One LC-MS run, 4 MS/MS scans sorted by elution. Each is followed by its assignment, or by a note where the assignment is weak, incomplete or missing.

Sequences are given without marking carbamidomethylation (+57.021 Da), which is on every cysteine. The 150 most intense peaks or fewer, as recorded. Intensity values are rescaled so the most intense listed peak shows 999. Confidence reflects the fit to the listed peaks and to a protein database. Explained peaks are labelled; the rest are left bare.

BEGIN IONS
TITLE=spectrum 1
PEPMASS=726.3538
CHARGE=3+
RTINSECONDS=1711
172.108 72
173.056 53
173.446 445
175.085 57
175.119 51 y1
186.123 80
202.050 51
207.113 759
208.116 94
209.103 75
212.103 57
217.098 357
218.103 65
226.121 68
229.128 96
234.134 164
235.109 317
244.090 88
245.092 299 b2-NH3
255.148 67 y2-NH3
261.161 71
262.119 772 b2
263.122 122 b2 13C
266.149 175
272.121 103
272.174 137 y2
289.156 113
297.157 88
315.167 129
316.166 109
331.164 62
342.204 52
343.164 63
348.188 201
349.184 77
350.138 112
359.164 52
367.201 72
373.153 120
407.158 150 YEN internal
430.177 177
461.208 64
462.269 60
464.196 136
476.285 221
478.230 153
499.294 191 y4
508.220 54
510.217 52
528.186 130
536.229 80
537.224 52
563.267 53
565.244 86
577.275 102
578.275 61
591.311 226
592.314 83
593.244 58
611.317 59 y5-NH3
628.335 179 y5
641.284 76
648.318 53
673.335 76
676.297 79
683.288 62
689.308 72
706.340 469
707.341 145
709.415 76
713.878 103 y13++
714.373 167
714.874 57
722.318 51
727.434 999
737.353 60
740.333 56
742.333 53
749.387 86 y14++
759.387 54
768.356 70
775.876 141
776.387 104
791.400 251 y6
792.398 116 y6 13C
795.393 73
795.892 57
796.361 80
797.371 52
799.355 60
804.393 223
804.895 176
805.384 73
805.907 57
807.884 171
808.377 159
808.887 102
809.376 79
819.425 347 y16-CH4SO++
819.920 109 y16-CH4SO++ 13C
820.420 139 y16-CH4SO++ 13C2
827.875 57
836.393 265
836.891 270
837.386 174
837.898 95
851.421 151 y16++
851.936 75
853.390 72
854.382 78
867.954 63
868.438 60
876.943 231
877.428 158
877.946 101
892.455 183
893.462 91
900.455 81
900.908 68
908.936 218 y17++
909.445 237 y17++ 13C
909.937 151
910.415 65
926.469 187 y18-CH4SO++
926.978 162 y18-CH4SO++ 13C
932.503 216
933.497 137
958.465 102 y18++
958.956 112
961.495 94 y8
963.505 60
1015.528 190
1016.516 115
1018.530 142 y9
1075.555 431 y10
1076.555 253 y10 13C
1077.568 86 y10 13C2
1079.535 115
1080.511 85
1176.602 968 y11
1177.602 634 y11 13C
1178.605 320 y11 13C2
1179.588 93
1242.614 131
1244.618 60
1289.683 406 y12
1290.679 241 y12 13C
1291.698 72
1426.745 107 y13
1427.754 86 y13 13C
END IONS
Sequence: FNVN(deam)GM(ox)AHITGGGLYENLPR
Confidence in the match: 90%
Lower-ranked matches: none close
Modified residues: deamidation on N4 and oxidation on M6
Mass error: +1.1 ppm
Precursor neutral mass: 2176.040 Da

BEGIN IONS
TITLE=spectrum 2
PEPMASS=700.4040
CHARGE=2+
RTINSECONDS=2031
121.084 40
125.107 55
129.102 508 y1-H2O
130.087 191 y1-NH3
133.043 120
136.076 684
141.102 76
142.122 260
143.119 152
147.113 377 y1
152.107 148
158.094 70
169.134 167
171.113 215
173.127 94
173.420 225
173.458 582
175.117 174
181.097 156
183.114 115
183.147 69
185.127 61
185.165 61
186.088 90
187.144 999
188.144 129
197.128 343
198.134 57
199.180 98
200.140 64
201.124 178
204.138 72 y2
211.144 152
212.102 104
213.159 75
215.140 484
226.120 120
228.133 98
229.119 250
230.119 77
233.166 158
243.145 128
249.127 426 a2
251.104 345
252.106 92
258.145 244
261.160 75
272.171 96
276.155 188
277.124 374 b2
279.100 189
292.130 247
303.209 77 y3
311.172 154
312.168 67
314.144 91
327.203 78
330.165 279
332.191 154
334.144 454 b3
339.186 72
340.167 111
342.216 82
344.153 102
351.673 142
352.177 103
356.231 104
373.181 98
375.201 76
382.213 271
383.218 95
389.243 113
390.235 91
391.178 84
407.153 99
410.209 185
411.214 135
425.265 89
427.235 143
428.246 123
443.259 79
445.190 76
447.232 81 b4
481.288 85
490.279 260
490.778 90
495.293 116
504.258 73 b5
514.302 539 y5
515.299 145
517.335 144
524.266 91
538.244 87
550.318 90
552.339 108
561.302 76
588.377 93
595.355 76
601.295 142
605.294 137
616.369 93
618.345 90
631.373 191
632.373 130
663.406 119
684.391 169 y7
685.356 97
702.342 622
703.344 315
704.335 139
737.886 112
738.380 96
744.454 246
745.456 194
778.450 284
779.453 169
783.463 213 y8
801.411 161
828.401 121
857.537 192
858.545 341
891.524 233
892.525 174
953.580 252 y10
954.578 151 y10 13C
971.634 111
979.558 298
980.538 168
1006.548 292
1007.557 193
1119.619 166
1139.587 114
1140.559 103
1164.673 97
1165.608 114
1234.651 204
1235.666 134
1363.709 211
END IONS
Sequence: M(diox)IGIGIVGLPNVGK
Confidence in the match: 80%
Lower-ranked matches: none close
Precursor neutral mass: 1398.793 Da

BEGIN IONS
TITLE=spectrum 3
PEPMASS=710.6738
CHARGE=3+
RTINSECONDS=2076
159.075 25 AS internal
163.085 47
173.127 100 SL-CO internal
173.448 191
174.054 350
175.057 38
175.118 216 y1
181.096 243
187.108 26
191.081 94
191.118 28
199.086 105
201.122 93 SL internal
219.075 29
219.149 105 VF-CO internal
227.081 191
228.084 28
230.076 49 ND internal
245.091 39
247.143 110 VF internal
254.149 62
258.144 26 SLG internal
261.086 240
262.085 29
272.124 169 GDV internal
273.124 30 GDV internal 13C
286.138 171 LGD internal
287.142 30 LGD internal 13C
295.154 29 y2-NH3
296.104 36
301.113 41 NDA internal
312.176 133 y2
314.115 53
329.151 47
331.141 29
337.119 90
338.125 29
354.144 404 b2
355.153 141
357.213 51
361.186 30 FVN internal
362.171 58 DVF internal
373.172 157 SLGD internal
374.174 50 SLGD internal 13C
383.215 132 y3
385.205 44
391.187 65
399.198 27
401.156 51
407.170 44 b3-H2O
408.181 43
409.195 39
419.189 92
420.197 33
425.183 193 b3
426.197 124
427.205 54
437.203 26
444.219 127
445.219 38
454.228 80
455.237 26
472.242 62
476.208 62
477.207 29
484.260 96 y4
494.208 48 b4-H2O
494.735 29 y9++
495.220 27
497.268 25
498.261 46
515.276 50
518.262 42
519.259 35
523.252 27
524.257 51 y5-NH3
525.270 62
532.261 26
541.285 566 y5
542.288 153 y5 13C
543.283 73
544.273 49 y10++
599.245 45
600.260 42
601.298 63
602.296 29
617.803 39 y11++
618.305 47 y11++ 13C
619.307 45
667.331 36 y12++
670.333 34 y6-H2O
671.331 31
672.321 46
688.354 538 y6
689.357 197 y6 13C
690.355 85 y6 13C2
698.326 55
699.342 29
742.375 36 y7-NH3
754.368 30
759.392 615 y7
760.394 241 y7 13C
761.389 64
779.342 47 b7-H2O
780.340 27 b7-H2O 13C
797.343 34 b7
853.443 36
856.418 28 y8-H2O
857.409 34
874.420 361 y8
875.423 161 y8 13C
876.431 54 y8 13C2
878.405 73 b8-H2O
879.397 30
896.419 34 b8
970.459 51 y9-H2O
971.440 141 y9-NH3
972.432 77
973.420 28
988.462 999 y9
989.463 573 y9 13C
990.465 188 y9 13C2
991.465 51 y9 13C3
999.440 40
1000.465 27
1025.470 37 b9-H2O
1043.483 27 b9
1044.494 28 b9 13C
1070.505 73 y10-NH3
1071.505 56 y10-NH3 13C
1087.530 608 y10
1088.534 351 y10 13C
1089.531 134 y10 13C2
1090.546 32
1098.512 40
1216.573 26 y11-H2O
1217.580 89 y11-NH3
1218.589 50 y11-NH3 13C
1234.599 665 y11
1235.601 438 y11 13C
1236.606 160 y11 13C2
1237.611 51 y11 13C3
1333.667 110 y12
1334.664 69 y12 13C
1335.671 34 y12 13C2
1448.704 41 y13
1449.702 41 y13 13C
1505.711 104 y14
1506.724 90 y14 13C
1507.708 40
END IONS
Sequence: YW(kyn)ASLGDVFVNDAFGTAHR
Confidence in the match: 85%
Lower-ranked matches: none close
Modified residues: oxidation to kynurenine on W2
Mass error: +1.4 ppm
Precursor neutral mass: 2129.000 Da

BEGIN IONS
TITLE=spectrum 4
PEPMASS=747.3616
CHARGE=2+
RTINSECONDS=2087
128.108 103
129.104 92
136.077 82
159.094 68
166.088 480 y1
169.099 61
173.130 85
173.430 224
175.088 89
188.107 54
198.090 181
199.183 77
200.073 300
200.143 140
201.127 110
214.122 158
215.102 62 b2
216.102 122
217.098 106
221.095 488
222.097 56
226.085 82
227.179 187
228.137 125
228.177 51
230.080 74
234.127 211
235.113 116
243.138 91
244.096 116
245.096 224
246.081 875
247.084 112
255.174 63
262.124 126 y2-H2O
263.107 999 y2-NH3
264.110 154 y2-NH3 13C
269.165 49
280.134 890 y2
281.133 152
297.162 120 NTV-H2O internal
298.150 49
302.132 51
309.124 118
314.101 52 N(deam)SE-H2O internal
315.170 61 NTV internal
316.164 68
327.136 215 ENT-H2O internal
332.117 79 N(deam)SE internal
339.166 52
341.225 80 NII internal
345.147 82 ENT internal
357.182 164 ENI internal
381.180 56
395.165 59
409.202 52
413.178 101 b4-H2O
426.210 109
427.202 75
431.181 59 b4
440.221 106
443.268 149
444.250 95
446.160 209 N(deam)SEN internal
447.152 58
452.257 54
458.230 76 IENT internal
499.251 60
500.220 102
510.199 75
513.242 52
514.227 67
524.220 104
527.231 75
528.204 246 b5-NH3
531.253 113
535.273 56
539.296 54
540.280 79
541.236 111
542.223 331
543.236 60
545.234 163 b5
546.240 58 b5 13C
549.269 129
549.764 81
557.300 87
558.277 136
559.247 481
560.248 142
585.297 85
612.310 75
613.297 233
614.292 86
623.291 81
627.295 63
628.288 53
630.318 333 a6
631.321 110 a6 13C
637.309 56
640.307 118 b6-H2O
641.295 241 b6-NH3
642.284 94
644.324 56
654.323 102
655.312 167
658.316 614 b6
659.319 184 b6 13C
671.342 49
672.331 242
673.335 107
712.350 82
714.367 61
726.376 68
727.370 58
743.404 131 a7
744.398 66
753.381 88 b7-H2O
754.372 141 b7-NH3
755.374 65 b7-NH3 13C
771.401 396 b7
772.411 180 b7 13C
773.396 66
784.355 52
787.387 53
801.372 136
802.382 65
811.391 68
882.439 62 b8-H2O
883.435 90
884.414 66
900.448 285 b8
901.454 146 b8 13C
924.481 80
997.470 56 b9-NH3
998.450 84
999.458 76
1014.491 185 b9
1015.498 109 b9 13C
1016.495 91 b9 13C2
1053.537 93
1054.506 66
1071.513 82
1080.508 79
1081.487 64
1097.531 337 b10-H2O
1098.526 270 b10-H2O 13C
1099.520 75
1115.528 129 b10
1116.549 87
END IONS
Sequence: VN(deam)SENIIENTVNF
Confidence in the match: 40%
Lower-ranked matches: VNSEN(deam)IIENTVNF [40%]
The peaks do not settle the modification site.
Precursor neutral mass: 1492.709 Da

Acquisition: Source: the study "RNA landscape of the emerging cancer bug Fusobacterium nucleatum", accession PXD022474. Sample origin: Fusobacterium nucleatum subsp. nucleatum ATCC 23726. The peptides come from proteins digested with trypsin. Run on Orbitrap Fusion, fragmented with HCD.